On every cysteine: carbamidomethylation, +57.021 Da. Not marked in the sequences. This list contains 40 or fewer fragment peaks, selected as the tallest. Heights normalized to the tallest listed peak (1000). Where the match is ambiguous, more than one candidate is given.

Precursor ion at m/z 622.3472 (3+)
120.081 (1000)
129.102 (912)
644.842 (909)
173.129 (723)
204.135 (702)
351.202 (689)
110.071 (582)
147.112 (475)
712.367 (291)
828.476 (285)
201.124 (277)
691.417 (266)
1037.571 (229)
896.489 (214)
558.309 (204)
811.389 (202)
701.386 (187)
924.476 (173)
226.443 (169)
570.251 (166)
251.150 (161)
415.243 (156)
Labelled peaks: 147.112 (y(1) +K); 204.135 (y(2) +G); 351.202 (y(3) +F); 691.417 (y(6) +NIL); 828.476 (y(7) +H); 570.251 (b(5)); 811.389 (b(7) +LQ); 924.476 (b(8) +I); 1037.571 (b(9) +L); 644.842 (b(11)^2 +HN); 701.386 (b(12)^2 +I); 129.102 (y(1)-H2O); 896.489 (a(8)); 251.150 (internal-LH); 110.071 (immonium H); 120.081 (immonium F)
ID: KPDDNLQILHNILFGK [99%]
Formula: C85H137N23O24
Precursor mass error: -0.5 ppm
Intensity explained: 80%
Backbone bonds with an ion: 10 of 15
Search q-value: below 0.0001
Protein: DEK-C domain-containing protein (A0A3Q7FNE0)
Protein positions: 137-152
Taxon: Solanum lycopersicum
Observed mass: 1864.020 Da
Order taken from the database: K1-N5, L6-Q7

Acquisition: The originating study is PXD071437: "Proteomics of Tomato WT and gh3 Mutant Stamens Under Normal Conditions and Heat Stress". The sample was taken from Solanum lycopersicum. Proteomes of tomato Micro-Tom wild type and gh3 mutant stamens are compared. Stamens from 10 mm buds were sampled under normal conditions and after 5 days of heat stress. The design tests genotype and heat effects. Recorded for this sample: strain: Micro-Tom; material: stamens from 10 mm floral buds. Peptides were produced with trypsin as the protease. The data come from Q Exactive.